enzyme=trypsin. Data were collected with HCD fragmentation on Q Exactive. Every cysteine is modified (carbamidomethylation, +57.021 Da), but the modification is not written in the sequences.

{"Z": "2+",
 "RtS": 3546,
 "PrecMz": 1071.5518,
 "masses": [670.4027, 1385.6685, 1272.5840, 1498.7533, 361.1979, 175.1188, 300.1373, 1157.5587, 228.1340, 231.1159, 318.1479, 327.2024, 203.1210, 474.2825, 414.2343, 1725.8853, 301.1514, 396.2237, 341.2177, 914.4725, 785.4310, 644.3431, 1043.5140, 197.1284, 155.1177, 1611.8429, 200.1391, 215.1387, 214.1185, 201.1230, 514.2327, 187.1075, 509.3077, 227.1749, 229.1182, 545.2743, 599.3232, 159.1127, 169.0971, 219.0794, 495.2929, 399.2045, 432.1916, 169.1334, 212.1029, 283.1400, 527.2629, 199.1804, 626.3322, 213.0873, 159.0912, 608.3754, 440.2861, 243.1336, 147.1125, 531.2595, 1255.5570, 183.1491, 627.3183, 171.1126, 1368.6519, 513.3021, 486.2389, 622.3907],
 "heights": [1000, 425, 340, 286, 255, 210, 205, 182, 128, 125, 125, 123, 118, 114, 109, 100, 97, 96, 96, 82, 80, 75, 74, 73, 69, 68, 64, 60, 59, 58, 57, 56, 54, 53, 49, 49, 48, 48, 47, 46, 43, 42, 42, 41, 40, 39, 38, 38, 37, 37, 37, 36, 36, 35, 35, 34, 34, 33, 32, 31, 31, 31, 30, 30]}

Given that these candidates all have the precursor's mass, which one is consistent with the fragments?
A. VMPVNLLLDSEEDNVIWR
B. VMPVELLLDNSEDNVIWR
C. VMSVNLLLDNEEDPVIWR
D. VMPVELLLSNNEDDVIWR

Option: C; peptide: VMSVNLLLDNEEDPVIWR. Matching the b and y ions to the spectrum gives 4 for A, 4 for B, 17 for C and 4 for D.

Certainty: 99%
Ion assignments: 159.0912 -> imm(W) | 159.1127 -> internal SV-CO | 169.0971 -> internal SV-H2O | 169.1334 -> internal PV-CO | 175.1188 -> y1 | 187.1075 -> internal SV | 197.1284 -> internal PV | 199.1804 -> internal LL-CO | 200.1391 -> internal NL-CO | 201.1230 -> internal LD-CO | 203.1210 -> a2 | 213.0873 -> internal DP | 214.1185 -> internal VN | 219.0794 -> internal MS | 227.1749 -> internal LL | 228.1340 -> internal NL | 229.1182 -> internal LD | 231.1159 -> b2 | 283.1400 -> internal SVN-H2O | 300.1373 -> b3-H2O | 301.1514 -> internal SVN | 318.1479 -> b3 | 327.2024 -> internal VNL | 341.2177 -> internal NLL | 361.1979 -> y2 | 399.2045 -> b4-H2O | 414.2343 -> internal SVNL | 432.1916 -> internal MSVN | 440.2861 -> internal VNLL | 474.2825 -> y3 | 514.2327 -> b5-NH3 | 531.2595 -> b5 | 626.3322 -> b6-H2O | 627.3183 -> b6-NH3 | 644.3431 -> b6 | 670.4027 -> y5 | 785.4310 -> y6 | 914.4725 -> y7 | 1043.5140 -> y8 | 1157.5587 -> y9 | 1255.5570 -> y10-NH3 | 1272.5840 -> y10 | 1368.6519 -> y11-NH3 | 1385.6685 -> y11 | 1498.7533 -> y12 | 1611.8429 -> y13 | 1725.8853 -> y14